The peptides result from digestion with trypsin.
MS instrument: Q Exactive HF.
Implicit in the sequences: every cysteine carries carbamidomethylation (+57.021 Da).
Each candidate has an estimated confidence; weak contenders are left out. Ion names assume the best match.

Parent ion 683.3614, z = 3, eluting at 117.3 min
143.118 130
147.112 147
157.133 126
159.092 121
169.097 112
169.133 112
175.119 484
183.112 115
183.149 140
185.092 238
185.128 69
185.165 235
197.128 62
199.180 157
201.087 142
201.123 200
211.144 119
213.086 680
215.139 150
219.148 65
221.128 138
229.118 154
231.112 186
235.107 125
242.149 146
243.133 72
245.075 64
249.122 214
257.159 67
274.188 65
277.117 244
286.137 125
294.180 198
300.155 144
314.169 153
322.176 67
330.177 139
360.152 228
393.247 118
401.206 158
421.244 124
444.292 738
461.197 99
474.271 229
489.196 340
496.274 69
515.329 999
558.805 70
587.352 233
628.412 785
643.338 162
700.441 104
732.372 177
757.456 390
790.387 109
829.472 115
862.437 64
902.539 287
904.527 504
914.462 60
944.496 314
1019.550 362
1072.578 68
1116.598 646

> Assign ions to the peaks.
y1 +R (175.119) | y2 +V (274.188) | y4 +GI (444.292) | y5 +A (515.329) | y6 +I (628.412) | y7 +E (757.456) | y8 +F (904.527) | y9 +D (1019.550) | y10 +P (1116.598) | y10^2 (558.805) | b2 +FT (249.122) | y2-NH3 (257.159) | b2-H2O (231.112) | b3-H2O (330.177) | b6-H2O (643.338) | b9-H2O (914.462) | a2 (221.128) | int. AL-CO (157.133) | int. AP (169.097) | int. TV-H2O (183.112) | int. PD-CO (185.092) | int. AL (185.128) | int. EA (201.087) | int. TV (201.123) | int. PD (213.086) | int. LE-CO (215.139) | int. VE (229.118) | int. IAG (242.149) | int. LE (243.133) | int. FE (277.117) | int. VEA (300.155) | int. EAL (314.169) | int. PDF (360.152) | int. PDFE (489.196)

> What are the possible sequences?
{"FTVEALEAAPDFEIAGIVR": "high, 99%"}

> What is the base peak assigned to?
The peak at m/z 515.329 is the ion y5, which here means the last 5 residues (AGIVR), charge 1+.

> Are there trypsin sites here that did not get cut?
Missed sites: 0.